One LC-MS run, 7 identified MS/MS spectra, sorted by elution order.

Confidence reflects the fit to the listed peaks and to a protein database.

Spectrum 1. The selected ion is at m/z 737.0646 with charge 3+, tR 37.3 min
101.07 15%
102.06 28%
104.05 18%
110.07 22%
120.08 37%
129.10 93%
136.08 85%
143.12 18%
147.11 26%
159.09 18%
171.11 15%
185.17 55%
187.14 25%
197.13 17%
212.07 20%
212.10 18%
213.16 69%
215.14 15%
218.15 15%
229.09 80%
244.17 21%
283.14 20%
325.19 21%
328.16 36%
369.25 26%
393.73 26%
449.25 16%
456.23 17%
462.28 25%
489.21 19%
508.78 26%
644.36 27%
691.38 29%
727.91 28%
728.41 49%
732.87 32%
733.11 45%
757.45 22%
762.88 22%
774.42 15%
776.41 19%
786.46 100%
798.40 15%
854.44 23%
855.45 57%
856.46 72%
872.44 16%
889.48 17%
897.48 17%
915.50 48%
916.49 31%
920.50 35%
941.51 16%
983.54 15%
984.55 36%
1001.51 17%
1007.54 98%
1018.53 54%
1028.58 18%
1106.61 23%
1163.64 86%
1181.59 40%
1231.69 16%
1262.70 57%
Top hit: NNVPTHLIEYIEPNIMIAK, 99%
Ion assignments:
101.07 15% (unassigned)
102.06 28% (E immonium)
104.05 18% (M immonium)
110.07 22% (H immonium)
120.08 37% (unassigned)
129.10 93% (y1-H2O)
136.08 85% (Y immonium)
143.12 18% (unassigned)
147.11 26% (y1)
159.09 18% (unassigned)
171.11 15% (unassigned)
185.17 55% (unassigned)
187.14 25% (unassigned)
197.13 17% (unassigned)
212.07 20% (b2-NH3)
212.10 18% (unassigned)
213.16 69% (unassigned)
215.14 15% (unassigned)
218.15 15% (y2)
229.09 80% (b2)
244.17 21% (unassigned)
283.14 20% (unassigned)
325.19 21% (internal-PNI)
328.16 36% (b3)
369.25 26% (unassigned)
393.73 26% (y7^2+)
449.25 16% (y8-H2O^2+)
456.23 17% (internal-PNIM)
462.28 25% (y4)
489.21 19% (unassigned)
508.78 26% (unassigned)
644.36 27% (unassigned)
691.38 29% (internal-PTHLIE)
727.91 28% (unassigned)
728.41 49% (unassigned)
732.87 32% (unassigned)
733.11 45% (unassigned)
757.45 22% (unassigned)
762.88 22% (unassigned)
774.42 15% (unassigned)
776.41 19% (b7)
786.46 100% (y7)
798.40 15% (unassigned)
854.44 23% (unassigned)
855.45 57% (unassigned)
856.46 72% (unassigned)
872.44 16% (unassigned)
889.48 17% (b8)
897.48 17% (y8-H2O)
915.50 48% (y8)
916.49 31% (unassigned)
920.50 35% (unassigned)
941.51 16% (y16^2+)
983.54 15% (unassigned)
984.55 36% (unassigned)
1001.51 17% (b9-NH3)
1007.54 98% (unassigned)
1018.53 54% (b9)
1028.58 18% (y9)
1106.61 23% (unassigned)
1163.64 86% (unassigned)
1181.59 40% (b10)
1231.69 16% (unassigned)
1262.70 57% (unassigned)
Probably co-isolated: VLVGVSYLGELTPK, charge 2, m/z 737.93; its peaks: 213.16: b2 | 244.17: y2 | 369.25: b4 | 644.36: y6 | 757.45: y7 | 920.50: y8 | 1007.54: y9 | 1106.61: y10 | 1163.64: y11 | 1231.69: b12 | 1262.70: y12

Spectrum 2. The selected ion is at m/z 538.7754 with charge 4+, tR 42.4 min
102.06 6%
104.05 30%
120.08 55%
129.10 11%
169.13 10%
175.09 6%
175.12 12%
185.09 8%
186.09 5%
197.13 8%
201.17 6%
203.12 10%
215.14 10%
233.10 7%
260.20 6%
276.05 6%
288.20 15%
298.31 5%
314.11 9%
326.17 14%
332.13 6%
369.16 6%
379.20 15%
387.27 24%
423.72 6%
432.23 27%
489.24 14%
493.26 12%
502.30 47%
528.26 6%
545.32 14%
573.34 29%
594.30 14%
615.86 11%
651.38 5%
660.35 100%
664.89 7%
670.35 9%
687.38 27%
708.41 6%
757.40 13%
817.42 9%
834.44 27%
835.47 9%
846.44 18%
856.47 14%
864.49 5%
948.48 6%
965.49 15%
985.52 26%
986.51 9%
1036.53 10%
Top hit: RQFLDPVEMAMFNADVIR, 99%
Ion assignments:
102.06 6% (E immonium)
104.05 30% (M immonium)
120.08 55% (F immonium)
129.10 11% (unassigned)
169.13 10% (internal-PV-CO)
175.09 6% (unassigned)
175.12 12% (y1)
185.09 8% (unassigned)
186.09 5% (internal-NA)
197.13 8% (internal-PV)
201.17 6% (unassigned)
203.12 10% (unassigned)
215.14 10% (unassigned)
233.10 7% (unassigned)
260.20 6% (unassigned)
276.05 6% (unassigned)
288.20 15% (y2)
298.31 5% (unassigned)
314.11 9% (unassigned)
326.17 14% (internal-LDP)
332.13 6% (internal-EMA)
369.16 6% (unassigned)
379.20 15% (b6^2+)
387.27 24% (y3)
423.72 6% (unassigned)
432.23 27% (b3)
489.24 14% (unassigned)
493.26 12% (b8^2+)
502.30 47% (y4)
528.26 6% (unassigned)
545.32 14% (b4)
573.34 29% (y5)
594.30 14% (b10^2+)
615.86 11% (unassigned)
651.38 5% (unassigned)
660.35 100% (b5)
664.89 7% (unassigned)
670.35 9% (y6-NH3)
687.38 27% (y6)
708.41 6% (unassigned)
757.40 13% (b6)
817.42 9% (y7-NH3)
834.44 27% (y7)
835.47 9% (unassigned)
846.44 18% (unassigned)
856.47 14% (b7)
864.49 5% (unassigned)
948.48 6% (y8-NH3)
965.49 15% (y8)
985.52 26% (b8)
986.51 9% (unassigned)
1036.53 10% (y9)

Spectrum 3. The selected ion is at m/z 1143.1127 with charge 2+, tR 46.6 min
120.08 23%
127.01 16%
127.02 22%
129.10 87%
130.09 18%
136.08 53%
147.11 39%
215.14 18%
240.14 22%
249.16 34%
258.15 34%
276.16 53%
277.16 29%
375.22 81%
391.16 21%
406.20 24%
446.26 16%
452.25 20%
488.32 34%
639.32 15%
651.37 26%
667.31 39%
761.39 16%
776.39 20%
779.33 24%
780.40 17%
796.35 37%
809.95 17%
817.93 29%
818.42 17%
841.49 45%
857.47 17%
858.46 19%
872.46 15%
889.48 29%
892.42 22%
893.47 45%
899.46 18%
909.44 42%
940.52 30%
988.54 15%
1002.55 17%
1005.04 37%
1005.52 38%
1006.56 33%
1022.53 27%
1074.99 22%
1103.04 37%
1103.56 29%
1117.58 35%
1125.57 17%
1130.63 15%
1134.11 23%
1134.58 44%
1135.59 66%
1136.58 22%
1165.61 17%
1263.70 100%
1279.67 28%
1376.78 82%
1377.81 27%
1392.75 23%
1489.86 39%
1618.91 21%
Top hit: YLENFEIIKEINQYIVEK, 99%
Ion assignments:
120.08 23% (F immonium)
127.01 16% (unassigned)
127.02 22% (unassigned)
129.10 87% (y1-H2O)
130.09 18% (y1-NH3)
136.08 53% (Y immonium)
147.11 39% (y1)
215.14 18% (unassigned)
240.14 22% (unassigned)
249.16 34% (a2)
258.15 34% (y2-H2O)
276.16 53% (y2)
277.16 29% (b2)
375.22 81% (y3)
391.16 21% (internal-ENF)
406.20 24% (b3)
446.26 16% (unassigned)
452.25 20% (unassigned)
488.32 34% (y4)
639.32 15% (a5)
651.37 26% (y5)
667.31 39% (b5)
761.39 16% (unassigned)
776.39 20% (unassigned)
779.33 24% (b6-NH3)
780.40 17% (unassigned)
796.35 37% (b6)
809.95 17% (y13^2+)
817.93 29% (b13^2+)
818.42 17% (unassigned)
841.49 45% (unassigned)
857.47 17% (unassigned)
858.46 19% (unassigned)
872.46 15% (unassigned)
889.48 29% (unassigned)
892.42 22% (b7-NH3)
893.47 45% (y7)
899.46 18% (b14^2+)
909.44 42% (b7)
940.52 30% (y15^2+)
988.54 15% (y8-H2O)
1002.55 17% (unassigned)
1005.04 37% (y16^2+)
1005.52 38% (unassigned)
1006.56 33% (y8)
1022.53 27% (b8)
1074.99 22% (unassigned)
1103.04 37% (unassigned)
1103.56 29% (unassigned)
1117.58 35% (y9-H2O)
1125.57 17% (unassigned)
1130.63 15% (unassigned)
1134.11 23% (parent-H2O^2+)
1134.58 44% (parent-NH3^2+)
1135.59 66% (y9)
1136.58 22% (unassigned)
1165.61 17% (unassigned)
1263.70 100% (y10)
1279.67 28% (b10)
1376.78 82% (y11)
1377.81 27% (unassigned)
1392.75 23% (b11)
1489.86 39% (y12)
1618.91 21% (y13)

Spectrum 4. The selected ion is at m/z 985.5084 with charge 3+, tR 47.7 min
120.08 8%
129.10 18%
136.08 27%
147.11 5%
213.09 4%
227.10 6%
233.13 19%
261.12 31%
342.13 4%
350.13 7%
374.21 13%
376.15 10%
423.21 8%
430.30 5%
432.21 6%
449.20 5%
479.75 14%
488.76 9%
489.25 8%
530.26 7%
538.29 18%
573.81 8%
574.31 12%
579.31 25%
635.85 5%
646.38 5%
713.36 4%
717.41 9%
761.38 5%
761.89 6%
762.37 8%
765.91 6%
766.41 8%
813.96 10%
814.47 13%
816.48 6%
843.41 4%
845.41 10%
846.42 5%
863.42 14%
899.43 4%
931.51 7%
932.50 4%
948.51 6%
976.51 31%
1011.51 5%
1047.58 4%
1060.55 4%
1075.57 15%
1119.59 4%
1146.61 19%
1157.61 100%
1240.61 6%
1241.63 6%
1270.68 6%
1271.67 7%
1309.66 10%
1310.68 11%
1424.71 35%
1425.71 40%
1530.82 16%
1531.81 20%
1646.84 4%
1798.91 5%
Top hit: RAQAFGMTIVAYDPYIPEDVASELGIK, 99%
Ion assignments:
120.08 8% (F immonium)
129.10 18% (y1-H2O)
136.08 27% (Y immonium)
147.11 5% (y1)
213.09 4% (internal-DP)
227.10 6% (internal-PE)
233.13 19% (internal-PY-CO)
261.12 31% (internal-PY)
342.13 4% (internal-PED)
350.13 7% (internal-AYD)
374.21 13% (internal-PYI)
376.15 10% (internal-YDP)
423.21 8% (b8-H2O^2+)
430.30 5% (y4)
432.21 6% (b8^2+)
449.20 5% (internal-VAYD)
479.75 14% (b9-H2O^2+)
488.76 9% (b9^2+)
489.25 8% (unassigned)
530.26 7% (unassigned)
538.29 18% (b10^2+)
573.81 8% (b11^2+)
574.31 12% (b5)
579.31 25% (y11^2+)
635.85 5% (y12^2+)
646.38 5% (y6)
713.36 4% (unassigned)
717.41 9% (y7)
761.38 5% (b14^2+)
761.89 6% (b14^2+ iso1)
762.37 8% (b7)
765.91 6% (y14^2+)
766.41 8% (unassigned)
813.96 10% (unassigned)
814.47 13% (unassigned)
816.48 6% (y8)
843.41 4% (unassigned)
845.41 10% (b8-H2O)
846.42 5% (unassigned)
863.42 14% (b8)
899.43 4% (unassigned)
931.51 7% (y9)
932.50 4% (unassigned)
948.51 6% (a9)
976.51 31% (b9)
1011.51 5% (unassigned)
1047.58 4% (a10)
1060.55 4% (y10)
1075.57 15% (b10)
1119.59 4% (unassigned)
1146.61 19% (b11)
1157.61 100% (y11)
1240.61 6% (unassigned)
1241.63 6% (unassigned)
1270.68 6% (y12)
1271.67 7% (unassigned)
1309.66 10% (b12)
1310.68 11% (unassigned)
1424.71 35% (b13)
1425.71 40% (b13 iso1)
1530.82 16% (y14)
1531.81 20% (y14 iso1)
1646.84 4% (unassigned)
1798.91 5% (unassigned)

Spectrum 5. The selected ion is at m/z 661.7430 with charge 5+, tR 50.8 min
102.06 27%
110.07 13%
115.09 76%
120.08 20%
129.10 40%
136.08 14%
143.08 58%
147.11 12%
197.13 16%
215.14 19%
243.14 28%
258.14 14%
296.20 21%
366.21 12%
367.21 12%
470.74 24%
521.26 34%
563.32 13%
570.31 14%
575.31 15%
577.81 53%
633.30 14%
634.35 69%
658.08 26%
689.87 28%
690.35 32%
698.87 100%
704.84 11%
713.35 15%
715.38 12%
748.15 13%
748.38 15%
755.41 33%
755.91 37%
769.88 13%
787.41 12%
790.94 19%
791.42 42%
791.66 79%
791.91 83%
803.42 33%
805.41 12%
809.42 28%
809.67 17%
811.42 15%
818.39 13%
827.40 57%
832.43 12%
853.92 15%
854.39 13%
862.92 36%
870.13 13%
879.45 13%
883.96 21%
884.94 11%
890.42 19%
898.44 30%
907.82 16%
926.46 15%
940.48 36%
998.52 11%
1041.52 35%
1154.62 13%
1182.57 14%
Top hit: AASSMHLLDQQKDLDAALEILTHLDGELEK, 99%
Ion assignments:
102.06 27% (E immonium)
110.07 13% (H immonium)
115.09 76% (a2)
120.08 20% (unassigned)
129.10 40% (y1-H2O)
136.08 14% (unassigned)
143.08 58% (b2)
147.11 12% (y1)
197.13 16% (internal-LT-H2O)
215.14 19% (internal-LT)
243.14 28% (internal-LE)
258.14 14% (y2-H2O)
296.20 21% (unassigned)
366.21 12% (unassigned)
367.21 12% (unassigned)
470.74 24% (y8^2+)
521.26 34% (y9^2+)
563.32 13% (unassigned)
570.31 14% (unassigned)
575.31 15% (y5)
577.81 53% (y10^2+)
633.30 14% (unassigned)
634.35 69% (y11^2+)
658.08 26% (unassigned)
689.87 28% (y12-H2O^2+)
690.35 32% (y12-NH3^2+)
698.87 100% (y12^2+)
704.84 11% (b13-NH3^2+)
713.35 15% (b13^2+)
715.38 12% (unassigned)
748.15 13% (unassigned)
748.38 15% (unassigned)
755.41 33% (y13^2+)
755.91 37% (y13^2+ iso1)
769.88 13% (b14^2+)
787.41 12% (unassigned)
790.94 19% (y14^2+)
791.42 42% (unassigned)
791.66 79% (unassigned)
791.91 83% (unassigned)
803.42 33% (y7)
805.41 12% (unassigned)
809.42 28% (unassigned)
809.67 17% (unassigned)
811.42 15% (b8)
818.39 13% (b15-H2O^2+)
827.40 57% (b15^2+)
832.43 12% (unassigned)
853.92 15% (b16-H2O^2+)
854.39 13% (unassigned)
862.92 36% (b16^2+)
870.13 13% (unassigned)
879.45 13% (unassigned)
883.96 21% (y16^2+)
884.94 11% (unassigned)
890.42 19% (unassigned)
898.44 30% (b17^2+)
907.82 16% (unassigned)
926.46 15% (b9)
940.48 36% (y8)
998.52 11% (unassigned)
1041.52 35% (y9)
1154.62 13% (y10)
1182.57 14% (b11)

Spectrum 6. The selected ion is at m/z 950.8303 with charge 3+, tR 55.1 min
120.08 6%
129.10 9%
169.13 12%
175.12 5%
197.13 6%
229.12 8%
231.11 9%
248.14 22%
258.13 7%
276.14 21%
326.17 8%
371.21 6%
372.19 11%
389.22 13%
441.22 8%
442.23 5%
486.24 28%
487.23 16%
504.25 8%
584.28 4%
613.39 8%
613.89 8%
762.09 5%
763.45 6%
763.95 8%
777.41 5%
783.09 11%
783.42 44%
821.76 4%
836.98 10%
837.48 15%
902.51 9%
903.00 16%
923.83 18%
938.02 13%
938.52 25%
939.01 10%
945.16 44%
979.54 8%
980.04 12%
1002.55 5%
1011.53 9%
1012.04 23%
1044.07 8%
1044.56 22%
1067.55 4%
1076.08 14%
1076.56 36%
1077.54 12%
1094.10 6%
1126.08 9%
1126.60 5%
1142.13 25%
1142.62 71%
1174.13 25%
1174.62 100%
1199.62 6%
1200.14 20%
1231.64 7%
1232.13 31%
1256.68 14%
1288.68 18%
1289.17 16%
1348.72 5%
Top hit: QFLDPVEM(ox)AMFNADVIRVLAGTGALR, 90%
Ion assignments:
120.08 6% (F immonium)
129.10 9% (unassigned)
169.13 12% (unassigned)
175.12 5% (y1)
197.13 6% (unassigned)
229.12 8% (unassigned)
231.11 9% (unassigned)
248.14 22% (a2)
258.13 7% (b2-H2O)
276.14 21% (b2)
326.17 8% (internal-LDP)
371.21 6% (b3-H2O)
372.19 11% (b3-NH3)
389.22 13% (b3)
441.22 8% (unassigned)
442.23 5% (unassigned)
486.24 28% (b4-H2O)
487.23 16% (b4-NH3)
504.25 8% (b4)
584.28 4% (b5-NH3)
613.39 8% (y12^2+)
613.89 8% (y12^2+ iso1)
762.09 5% (unassigned)
763.45 6% (y15^2+)
763.95 8% (y15^2+ iso1)
777.41 5% (unassigned)
783.09 11% (unassigned)
783.42 44% (unassigned)
821.76 4% (unassigned)
836.98 10% (y16^2+)
837.48 15% (y16^2+ iso1)
902.51 9% (y17^2+)
903.00 16% (y17^2+ iso1)
923.83 18% (unassigned)
938.02 13% (y18^2+)
938.52 25% (y18^2+ iso1)
939.01 10% (unassigned)
945.16 44% (parent-NH3^3+)
979.54 8% (y19-CH4SO^2+)
980.04 12% (y19-CH4SO^2+ iso1)
1002.55 5% (unassigned)
1011.53 9% (y19^2+)
1012.04 23% (unassigned)
1044.07 8% (unassigned)
1044.56 22% (unassigned)
1067.55 4% (y20-NH3^2+)
1076.08 14% (unassigned)
1076.56 36% (unassigned)
1077.54 12% (unassigned)
1094.10 6% (unassigned)
1126.08 9% (unassigned)
1126.60 5% (unassigned)
1142.13 25% (unassigned)
1142.62 71% (unassigned)
1174.13 25% (y22^2+)
1174.62 100% (unassigned)
1199.62 6% (unassigned)
1200.14 20% (unassigned)
1231.64 7% (y23^2+)
1232.13 31% (unassigned)
1256.68 14% (unassigned)
1288.68 18% (unassigned)
1289.17 16% (unassigned)
1348.72 5% (unassigned)

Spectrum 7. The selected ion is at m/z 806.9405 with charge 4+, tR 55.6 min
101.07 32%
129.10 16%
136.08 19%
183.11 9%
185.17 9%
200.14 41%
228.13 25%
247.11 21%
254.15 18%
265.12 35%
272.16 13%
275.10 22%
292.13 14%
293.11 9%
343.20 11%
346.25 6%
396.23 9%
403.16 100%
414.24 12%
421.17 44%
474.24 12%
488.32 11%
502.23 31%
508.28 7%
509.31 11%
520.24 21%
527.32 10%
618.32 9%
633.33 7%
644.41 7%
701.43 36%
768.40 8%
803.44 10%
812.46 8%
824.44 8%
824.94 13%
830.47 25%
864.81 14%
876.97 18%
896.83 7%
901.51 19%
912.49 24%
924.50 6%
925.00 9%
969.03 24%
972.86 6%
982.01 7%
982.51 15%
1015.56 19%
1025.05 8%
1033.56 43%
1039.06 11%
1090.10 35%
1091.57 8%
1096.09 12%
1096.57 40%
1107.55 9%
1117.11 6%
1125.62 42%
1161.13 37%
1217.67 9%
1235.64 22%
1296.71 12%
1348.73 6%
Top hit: EYQVLGTLAAIELAFKELGYNAEGGVAAAKK, 99%
Ion assignments:
101.07 32% (Q immonium)
129.10 16% (y1-H2O)
136.08 19% (Y immonium)
183.11 9% (unassigned)
185.17 9% (unassigned)
200.14 41% (internal-AK)
228.13 25% (internal-QV)
247.11 21% (unassigned)
254.15 18% (internal-LGT-H2O)
265.12 35% (a2)
272.16 13% (internal-LGT)
275.10 22% (b2-H2O)
292.13 14% (internal-YQ)
293.11 9% (b2)
343.20 11% (internal-GTLA)
346.25 6% (y3)
396.23 9% (unassigned)
403.16 100% (b3-H2O)
414.24 12% (unassigned)
421.17 44% (b3)
474.24 12% (unassigned)
488.32 11% (y5)
502.23 31% (b4-H2O)
508.28 7% (y11^2+)
509.31 11% (unassigned)
520.24 21% (b4)
527.32 10% (unassigned)
618.32 9% (y13^2+)
633.33 7% (b5)
644.41 7% (y7)
701.43 36% (y8)
768.40 8% (unassigned)
803.44 10% (y16^2+)
812.46 8% (y9-H2O)
824.44 8% (unassigned)
824.94 13% (unassigned)
830.47 25% (y9)
864.81 14% (y26^3+)
876.97 18% (y17^2+)
896.83 7% (unassigned)
901.51 19% (y10)
912.49 24% (y18^2+)
924.50 6% (unassigned)
925.00 9% (unassigned)
969.03 24% (y19^2+)
972.86 6% (unassigned)
982.01 7% (unassigned)
982.51 15% (unassigned)
1015.56 19% (y11)
1025.05 8% (y20-NH3^2+)
1033.56 43% (y20^2+)
1039.06 11% (unassigned)
1090.10 35% (y21^2+)
1091.57 8% (unassigned)
1096.09 12% (unassigned)
1096.57 40% (unassigned)
1107.55 9% (unassigned)
1117.11 6% (y22-NH3^2+)
1125.62 42% (y22^2+)
1161.13 37% (y23^2+)
1217.67 9% (y24^2+)
1235.64 22% (y13)
1296.71 12% (y26^2+)
1348.73 6% (y14)

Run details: Species in the dataset: Nitratidesulfovibrio vulgaris str. Hildenborough and Methanococcus maripaludis S2. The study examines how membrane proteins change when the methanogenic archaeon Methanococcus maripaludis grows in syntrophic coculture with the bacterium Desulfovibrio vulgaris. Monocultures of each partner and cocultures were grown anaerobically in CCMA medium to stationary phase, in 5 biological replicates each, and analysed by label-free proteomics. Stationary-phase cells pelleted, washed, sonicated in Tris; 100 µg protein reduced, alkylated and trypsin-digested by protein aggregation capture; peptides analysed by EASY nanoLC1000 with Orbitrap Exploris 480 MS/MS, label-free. The protein sample was treated with trypsin for digestion. Setup: Orbitrap Exploris 480, HCD.